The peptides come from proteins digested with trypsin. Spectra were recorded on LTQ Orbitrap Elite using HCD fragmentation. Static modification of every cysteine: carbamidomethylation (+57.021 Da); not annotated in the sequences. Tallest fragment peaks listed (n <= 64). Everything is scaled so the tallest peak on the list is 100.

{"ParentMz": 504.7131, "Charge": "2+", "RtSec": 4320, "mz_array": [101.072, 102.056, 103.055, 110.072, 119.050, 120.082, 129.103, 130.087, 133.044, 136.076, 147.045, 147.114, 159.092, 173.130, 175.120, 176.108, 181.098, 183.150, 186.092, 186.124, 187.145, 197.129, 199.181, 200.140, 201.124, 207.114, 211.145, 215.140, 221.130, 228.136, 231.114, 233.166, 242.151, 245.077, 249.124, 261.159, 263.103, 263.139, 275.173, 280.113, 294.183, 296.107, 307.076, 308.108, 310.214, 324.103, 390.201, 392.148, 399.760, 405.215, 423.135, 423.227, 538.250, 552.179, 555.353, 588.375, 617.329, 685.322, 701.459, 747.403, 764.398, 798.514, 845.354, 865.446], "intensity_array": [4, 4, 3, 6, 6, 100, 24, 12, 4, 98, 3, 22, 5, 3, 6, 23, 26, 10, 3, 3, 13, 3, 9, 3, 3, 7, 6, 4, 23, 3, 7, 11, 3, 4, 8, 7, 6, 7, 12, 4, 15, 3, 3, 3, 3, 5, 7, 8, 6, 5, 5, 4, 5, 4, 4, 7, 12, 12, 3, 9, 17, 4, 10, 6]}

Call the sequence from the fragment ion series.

Taking the precursor at m/z 504.7131 with its charge of 2+, we get a neutral mass of 1007.412 Da.

y ions in order from the C-terminus, measured from water plus a proton (19.018):
y1 147.114: +128.096 = K
y2 294.183: +147.069 = F
y3 423.227: +129.044 = E
y4 538.250: +115.023 = D
y5 685.322: +147.072 = F
y6 845.354: +160.032 = C(+57.02)
Subtract the last y ion from the whole peptide (MH+): 163.06 = Y

The spectrum is assigned to YCFDEFK, calculated mass 1007.406 Da.

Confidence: near certain, 99%
Fragment assignments: {"F immonium": 120.082, "Y immonium": 136.076, "y1-H2O": 129.103, "y1": 147.114, "y2": 294.183, "y1-NH3": 130.087, "y5": 685.322, "y6": 845.354, "internal FDE": 392.148, "internal FD": 263.103, "y3-H2O": 405.215, "y4": 538.250, "b2": 324.103, "internal CFD": 423.135, "internal CF-CO": 280.113, "E immonium": 102.056, "internal CFDE": 552.179, "internal DE": 245.077, "C(cam) immonium": 133.044, "y3": 423.227, "internal CF": 308.108, "a2": 296.107}